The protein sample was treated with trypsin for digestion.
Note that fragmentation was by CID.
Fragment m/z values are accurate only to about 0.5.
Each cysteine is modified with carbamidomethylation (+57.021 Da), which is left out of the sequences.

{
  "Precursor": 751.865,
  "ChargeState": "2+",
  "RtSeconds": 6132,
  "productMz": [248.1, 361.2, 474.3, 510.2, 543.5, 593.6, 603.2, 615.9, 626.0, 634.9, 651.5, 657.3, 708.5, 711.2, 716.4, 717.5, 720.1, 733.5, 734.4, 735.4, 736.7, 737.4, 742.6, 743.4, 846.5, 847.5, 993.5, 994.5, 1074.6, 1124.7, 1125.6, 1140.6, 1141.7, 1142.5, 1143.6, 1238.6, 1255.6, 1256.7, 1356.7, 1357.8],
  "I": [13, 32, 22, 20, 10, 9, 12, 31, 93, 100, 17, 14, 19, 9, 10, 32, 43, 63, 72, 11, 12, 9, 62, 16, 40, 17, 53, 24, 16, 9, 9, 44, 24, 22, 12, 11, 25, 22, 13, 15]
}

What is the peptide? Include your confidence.
SFQM[Oxidation]FENEIITK (prob. 99%)

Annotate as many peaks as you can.
m/z 248.1: y2
m/z 361.2: y3
m/z 474.3: y4
m/z 510.2: b4
m/z 626.0: y10-H2O²⁺
m/z 634.9: y10²⁺
m/z 657.3: b5
m/z 708.5: y11²⁺
m/z 717.5: y6
m/z 742.6: precursor-H2O²⁺
m/z 846.5: y7
m/z 847.5: y7 13C
m/z 993.5: y8
m/z 994.5: y8 13C
m/z 1140.6: y9
m/z 1141.7: y9 13C
m/z 1238.6: b10-NH3
m/z 1255.6: b10
m/z 1256.7: b10 13C
m/z 1356.7: b11